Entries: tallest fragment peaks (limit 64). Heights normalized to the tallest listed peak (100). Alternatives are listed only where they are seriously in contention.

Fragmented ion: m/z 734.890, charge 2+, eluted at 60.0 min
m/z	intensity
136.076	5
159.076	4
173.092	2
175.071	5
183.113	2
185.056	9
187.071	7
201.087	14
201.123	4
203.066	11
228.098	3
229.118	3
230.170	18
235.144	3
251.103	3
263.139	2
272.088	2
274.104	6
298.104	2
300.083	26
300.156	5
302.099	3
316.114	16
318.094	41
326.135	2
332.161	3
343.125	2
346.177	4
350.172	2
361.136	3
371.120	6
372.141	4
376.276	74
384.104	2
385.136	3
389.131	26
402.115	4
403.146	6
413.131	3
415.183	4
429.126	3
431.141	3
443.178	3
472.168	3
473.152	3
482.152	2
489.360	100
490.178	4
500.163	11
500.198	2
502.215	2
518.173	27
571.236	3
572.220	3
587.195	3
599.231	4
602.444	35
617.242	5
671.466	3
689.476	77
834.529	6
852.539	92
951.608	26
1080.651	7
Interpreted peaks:
376.276 → y1 +K(tmt)
489.360 → y2 +I
602.444 → y3 +I
689.476 → y4 +S
852.539 → y5 +Y
951.608 → y6 +V
1080.651 → y7 +E
203.066 → b2 +DS
318.094 → b3 +D
389.131 → b4 +A
518.173 → b5 +E
617.242 → b6 +V
671.466 → y4-H2O
834.529 → y5-H2O
185.056 → b2-H2O
300.083 → b3-H2O
371.120 → b4-H2O
500.163 → b5-H2O
599.231 → b6-H2O
175.071 → a2
361.136 → a4
490.178 → a5
159.076 → int. DA-CO
173.092 → int. AE-CO
183.113 → int. SI-H2O
187.071 → int. DA
201.087 → int. AE
201.123 → int. SI
229.118 → int. EV
235.144 → int. VY-CO
251.103 → int. YS
263.139 → int. VY
274.104 → int. SDA
298.104 → int. DAE-H2O
300.156 → int. AEV
316.114 → int. DAE
332.161 → int. VYS-H2O
350.172 → int. VYS
403.146 → int. SDAE
415.183 → int. DAEV
136.076 → Imm-Y
230.170 → whole tag
First choice: DSDAEVYSIIK(tmt)
Conf.: almost certain
Modified residues: a TMT 6/10/11-plex tag on K11
Molecular formula: C62[13C]4H106N13[15N]O23
Calculated mass: 1467.7660 Da
Matched intensity: 92%
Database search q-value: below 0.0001
Protein: Serine hydroxymethyltransferase, cytosolic (Shmt1, P50431)
Location: 22-32
Precursor neutral mass: 1467.765 Da

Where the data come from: organism=Mus musculus. Sample conditions: run type: fraction series; material: liver; genotype: Hlcs floxed; time: 24 h fasted; tmt mix: eGFP-injected control and iCre-injected Hlcs liver knockout; fraction: 23. Proteins were subjected to digestion with trypsin. Data were collected with HCD fragmentation on Orbitrap Fusion Lumos.